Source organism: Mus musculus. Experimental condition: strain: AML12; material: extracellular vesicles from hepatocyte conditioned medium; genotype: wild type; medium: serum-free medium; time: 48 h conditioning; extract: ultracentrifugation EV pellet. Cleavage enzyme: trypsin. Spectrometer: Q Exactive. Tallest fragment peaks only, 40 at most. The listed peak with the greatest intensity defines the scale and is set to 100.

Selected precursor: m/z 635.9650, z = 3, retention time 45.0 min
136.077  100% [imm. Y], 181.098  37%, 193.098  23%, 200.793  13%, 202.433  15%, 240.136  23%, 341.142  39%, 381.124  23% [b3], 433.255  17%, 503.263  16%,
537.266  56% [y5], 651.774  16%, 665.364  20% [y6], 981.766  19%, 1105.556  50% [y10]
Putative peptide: YC[+57.0215]GYEKPDDIKSTSSR (prob. 90%)
PTMs: carbamidomethylation on C2 | Chemical formula: C80H124N22O30S | Calculated mass: 1904.8574 Da | Intensity explained: 53% | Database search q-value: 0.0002 | Source protein: Bone morphogenetic protein 1 (Bmp1, P98063) | Observed mass: 1904.873 Da | Order not shown by the fragments: Y1-G3, Y4-K6, P7-I10, S12-R16